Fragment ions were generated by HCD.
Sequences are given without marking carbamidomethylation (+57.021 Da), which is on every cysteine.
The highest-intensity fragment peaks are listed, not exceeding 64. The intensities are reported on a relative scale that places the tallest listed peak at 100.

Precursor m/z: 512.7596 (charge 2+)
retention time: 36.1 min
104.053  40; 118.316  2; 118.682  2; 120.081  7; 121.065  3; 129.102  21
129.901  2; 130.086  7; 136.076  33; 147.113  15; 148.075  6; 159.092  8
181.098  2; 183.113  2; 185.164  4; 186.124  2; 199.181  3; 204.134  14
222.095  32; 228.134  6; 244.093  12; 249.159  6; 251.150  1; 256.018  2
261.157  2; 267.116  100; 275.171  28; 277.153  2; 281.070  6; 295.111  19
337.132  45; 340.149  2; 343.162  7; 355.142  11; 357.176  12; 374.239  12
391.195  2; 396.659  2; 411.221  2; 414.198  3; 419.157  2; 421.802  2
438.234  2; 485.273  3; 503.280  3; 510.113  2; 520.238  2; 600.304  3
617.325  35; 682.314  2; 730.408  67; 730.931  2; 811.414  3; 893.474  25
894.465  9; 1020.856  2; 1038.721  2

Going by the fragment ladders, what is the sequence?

Neutral precursor mass: 1023.505 Da, from m/z 512.7596 at charge 2+.

y series, C-terminal end first, starting from the mass of water plus a proton (19.018):
y1 147.113: +128.095 = K
y2 204.134: +57.021 = G
y3 275.171: +71.037 = A
y4 374.239: +99.068 = V
y5 503.280: +129.041 = E
y6 617.325: +114.045 = N
y7 730.408: +113.083 = L/I
y8 893.474: +163.066 = Y
Last y ion to MH+: 131.04 = M

The matching peptide is MYLNEVAGK; 1023.506 Da is its calculated mass. The masses do not tell L from I, so that choice is not read from the ladders.

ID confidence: high
Matched peaks: 267.116 is a2, 730.408 is y7, 104.053 is M immonium, 617.325 is y6, 136.076 is Y immonium, 275.171 is y3, 893.474 is y8, 129.102 is y1-18, 295.111 is b2, 147.113 is y1, 204.134 is y2, 357.176 is internal-LNE, 374.239 is y4, 244.093 is internal-NE, 130.086 is y1-17, 343.162 is internal-NEV, 228.134 is internal-LN, 249.159 is internal-YL-28, 485.273 is y5-18, 503.280 is y5, 414.198 is internal-NEVA, 600.304 is y6-17, 186.124 is y2-18, 520.238 is internal-YLNE, 277.153 is internal-YL, 391.195 is internal-YLN, 438.234 is y8-18^2